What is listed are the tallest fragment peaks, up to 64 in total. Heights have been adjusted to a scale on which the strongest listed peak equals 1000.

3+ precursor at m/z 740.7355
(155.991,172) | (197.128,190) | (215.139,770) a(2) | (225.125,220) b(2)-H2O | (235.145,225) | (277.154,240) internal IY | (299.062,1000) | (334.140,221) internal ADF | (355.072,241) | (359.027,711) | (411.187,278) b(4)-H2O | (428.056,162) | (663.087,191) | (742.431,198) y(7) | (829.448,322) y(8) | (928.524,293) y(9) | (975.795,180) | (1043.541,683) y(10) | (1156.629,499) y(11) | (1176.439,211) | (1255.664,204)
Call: ELADFIIYVIDVSGGDKIPR
Confidence: strong
Modifications: none | Matched intensity: 52% | Protein: CobW/HypB/UreG nucleotide-binding domain-containing protein (BJF96_g7921, A0A2J8DSP8) | Observed mass: 2219.185 Da | Order not shown by the fragments: E1-V9, G14-R20

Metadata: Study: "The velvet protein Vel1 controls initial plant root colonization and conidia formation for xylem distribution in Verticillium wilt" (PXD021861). The sample was obtained from Verticillium dahliae JR2. The sample: strain: JR2; material: mycelium; medium: potato dextrose medium; time: 72 h growth; extract: GFP-Trap affinity pull-down. For digestion, trypsin was used. Mass spectrometer: Q Exactive HF. Processing: isotope clusters collapsed and converted to charge 1; other peaks left as measured.